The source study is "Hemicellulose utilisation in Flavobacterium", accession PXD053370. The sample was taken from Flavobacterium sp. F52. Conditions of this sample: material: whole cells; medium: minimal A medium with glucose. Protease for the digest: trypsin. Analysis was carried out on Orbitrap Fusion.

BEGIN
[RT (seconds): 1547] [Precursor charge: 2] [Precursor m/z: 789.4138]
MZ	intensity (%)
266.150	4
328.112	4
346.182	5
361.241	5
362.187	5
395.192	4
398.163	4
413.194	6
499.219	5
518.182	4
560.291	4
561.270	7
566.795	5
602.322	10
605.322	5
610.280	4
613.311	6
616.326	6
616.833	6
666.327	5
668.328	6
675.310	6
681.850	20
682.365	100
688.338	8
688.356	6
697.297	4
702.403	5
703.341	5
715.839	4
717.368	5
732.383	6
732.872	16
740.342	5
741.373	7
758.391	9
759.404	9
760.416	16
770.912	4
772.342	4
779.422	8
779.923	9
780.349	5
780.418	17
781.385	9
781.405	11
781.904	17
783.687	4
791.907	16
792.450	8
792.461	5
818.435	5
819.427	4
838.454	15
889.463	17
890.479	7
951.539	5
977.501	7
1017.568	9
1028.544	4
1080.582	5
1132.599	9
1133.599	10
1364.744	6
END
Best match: LTMVDKANVLETSR as its M+1 isotope (tentative)
Interpreted peaks: b3 (346.182); y10(2+) (566.795); y5 (605.322); y11(2+) (616.326); y11(2+) iso1 (616.833); y12(2+) (681.850); b6 (688.356); y13(2+) (732.383); b7 (759.404); p-H2O(2+) (779.923); p-NH3(2+) (780.418); y7 (818.435); y8 (889.463); y9 (1017.568); y10 (1132.599); y10 iso1 (1133.599)